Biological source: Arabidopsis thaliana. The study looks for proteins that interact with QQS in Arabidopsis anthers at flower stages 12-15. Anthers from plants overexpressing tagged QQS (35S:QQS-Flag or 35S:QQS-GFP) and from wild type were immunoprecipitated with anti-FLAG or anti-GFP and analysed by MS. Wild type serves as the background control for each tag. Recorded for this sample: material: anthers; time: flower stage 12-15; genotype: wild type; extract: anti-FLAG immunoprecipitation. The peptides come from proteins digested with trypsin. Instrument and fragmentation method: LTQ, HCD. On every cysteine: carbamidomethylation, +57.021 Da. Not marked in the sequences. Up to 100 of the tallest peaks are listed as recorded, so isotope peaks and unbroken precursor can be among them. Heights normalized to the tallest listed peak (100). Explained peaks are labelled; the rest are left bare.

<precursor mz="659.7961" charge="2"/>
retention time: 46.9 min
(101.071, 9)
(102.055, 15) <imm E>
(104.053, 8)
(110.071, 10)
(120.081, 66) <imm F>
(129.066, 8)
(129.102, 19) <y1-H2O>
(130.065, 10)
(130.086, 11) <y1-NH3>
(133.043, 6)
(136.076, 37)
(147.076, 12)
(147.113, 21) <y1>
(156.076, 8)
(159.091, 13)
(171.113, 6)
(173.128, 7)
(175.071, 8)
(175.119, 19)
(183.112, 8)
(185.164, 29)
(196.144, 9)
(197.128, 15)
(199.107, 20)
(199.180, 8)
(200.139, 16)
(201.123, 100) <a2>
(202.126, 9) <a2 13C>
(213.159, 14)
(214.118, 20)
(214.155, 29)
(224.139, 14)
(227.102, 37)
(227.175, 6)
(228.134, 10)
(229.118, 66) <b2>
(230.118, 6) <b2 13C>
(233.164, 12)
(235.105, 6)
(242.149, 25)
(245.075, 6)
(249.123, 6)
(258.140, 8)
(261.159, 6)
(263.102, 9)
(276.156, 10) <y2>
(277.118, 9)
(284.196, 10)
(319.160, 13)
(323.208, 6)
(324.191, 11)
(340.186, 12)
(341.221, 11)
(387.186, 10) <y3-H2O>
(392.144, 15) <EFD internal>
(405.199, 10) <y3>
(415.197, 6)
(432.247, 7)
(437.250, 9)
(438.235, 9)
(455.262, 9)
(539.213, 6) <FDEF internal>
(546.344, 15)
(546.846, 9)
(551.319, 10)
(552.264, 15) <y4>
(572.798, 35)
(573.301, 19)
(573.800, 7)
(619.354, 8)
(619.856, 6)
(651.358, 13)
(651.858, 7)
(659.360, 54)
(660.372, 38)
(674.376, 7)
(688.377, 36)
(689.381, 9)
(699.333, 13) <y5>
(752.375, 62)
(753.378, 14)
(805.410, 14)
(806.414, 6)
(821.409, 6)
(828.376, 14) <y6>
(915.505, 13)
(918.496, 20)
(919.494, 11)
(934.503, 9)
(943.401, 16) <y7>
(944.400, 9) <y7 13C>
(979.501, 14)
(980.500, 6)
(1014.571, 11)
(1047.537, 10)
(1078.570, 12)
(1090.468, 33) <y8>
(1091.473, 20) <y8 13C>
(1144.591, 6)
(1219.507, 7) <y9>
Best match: VEFDEFFEEK (confidence 99%)
Elemental formula: C62H83N11O21
Calculated mass: 1317.5765 Da
Precursor mass error: +0.9 ppm
Explained intensity: 31%
Cleavages seen: 9 of 9
Order not fixed by the main ion series: none